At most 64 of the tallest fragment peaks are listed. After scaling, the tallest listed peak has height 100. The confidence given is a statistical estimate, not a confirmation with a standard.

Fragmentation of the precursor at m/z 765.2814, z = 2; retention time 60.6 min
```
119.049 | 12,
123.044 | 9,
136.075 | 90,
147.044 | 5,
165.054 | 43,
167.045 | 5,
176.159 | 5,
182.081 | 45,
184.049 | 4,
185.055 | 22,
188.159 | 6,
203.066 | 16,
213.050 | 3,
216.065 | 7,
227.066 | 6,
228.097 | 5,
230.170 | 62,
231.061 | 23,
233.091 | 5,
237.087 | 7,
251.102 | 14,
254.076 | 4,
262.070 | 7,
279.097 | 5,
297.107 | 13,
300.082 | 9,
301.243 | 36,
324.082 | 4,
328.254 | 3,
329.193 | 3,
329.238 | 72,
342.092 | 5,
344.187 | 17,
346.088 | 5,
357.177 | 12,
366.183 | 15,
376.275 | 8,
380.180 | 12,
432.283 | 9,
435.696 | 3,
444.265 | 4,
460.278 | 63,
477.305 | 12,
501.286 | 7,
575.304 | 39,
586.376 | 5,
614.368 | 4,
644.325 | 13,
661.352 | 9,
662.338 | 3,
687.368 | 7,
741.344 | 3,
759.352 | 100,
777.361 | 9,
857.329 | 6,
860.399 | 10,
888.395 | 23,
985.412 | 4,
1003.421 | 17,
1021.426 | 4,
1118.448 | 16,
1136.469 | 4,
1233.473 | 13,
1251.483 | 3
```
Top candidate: (tmt)-HGAS(ph)VNY(ph)DDY
Est. probability: 90%
Competing matches: none
Mods: a TMT 6/10/11-plex tag on the N-terminus, phosphorylation on S4 and phosphorylation on Y7
Chemical formula: C57[13C]4H87N14[15N]O27P2
Calculated mass: 1528.5476 Da
Explained intensity: 24%
Bond coverage: 3 of 9
From protein: Augurin (ECRG4, Q9H1Z8)
Taxon: Homo sapiens
Order not fixed by the main ion series: H1-Y7
Assignments:
```
119.049 | 12 "?",
123.044 | 9 "?",
136.075 | 90 "immonium Y",
147.044 | 5 "?",
165.054 | 43 "?",
167.045 | 5 "?",
176.159 | 5 "?",
182.081 | 45 "y1+",
184.049 | 4 "?",
185.055 | 22 "?",
188.159 | 6 "?",
203.066 | 16 "?",
213.050 | 3 "?",
216.065 | 7 "?",
227.066 | 6 "?",
228.097 | 5 "?",
230.170 | 62 "whole tag",
231.061 | 23 "?",
233.091 | 5 "?",
237.087 | 7 "?",
251.102 | 14 "?",
254.076 | 4 "?",
262.070 | 7 "?",
279.097 | 5 "y2-H2O+",
297.107 | 13 "y2+",
300.082 | 9 "?",
301.243 | 36 "?",
324.082 | 4 "?",
328.254 | 3 "?",
329.193 | 3 "?",
329.238 | 72 "?",
342.092 | 5 "?",
344.187 | 17 "?",
346.088 | 5 "?",
357.177 | 12 "?",
366.183 | 15 "?",
376.275 | 8 "?",
380.180 | 12 "?",
432.283 | 9 "?",
435.696 | 3 "?",
444.265 | 4 "?",
460.278 | 63 "?",
477.305 | 12 "?",
501.286 | 7 "?",
575.304 | 39 "?",
586.376 | 5 "?",
614.368 | 4 "?",
644.325 | 13 "?",
661.352 | 9 "?",
662.338 | 3 "?",
687.368 | 7 "?",
741.344 | 3 "?",
759.352 | 100 "?",
777.361 | 9 "?",
857.329 | 6 "?",
860.399 | 10 "?",
888.395 | 23 "?",
985.412 | 4 "?",
1003.421 | 17 "?",
1021.426 | 4 "?",
1118.448 | 16 "b7+",
1136.469 | 4 "?",
1233.473 | 13 "b8+",
1251.483 | 3 "?"
```

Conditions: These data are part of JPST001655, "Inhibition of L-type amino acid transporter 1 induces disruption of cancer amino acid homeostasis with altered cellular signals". The sample was taken from Homo sapiens. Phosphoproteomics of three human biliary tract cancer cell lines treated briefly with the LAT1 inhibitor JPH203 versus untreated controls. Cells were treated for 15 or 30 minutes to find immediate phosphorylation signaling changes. Protein digestion was performed with trypsin. Source instrument: Q Exactive.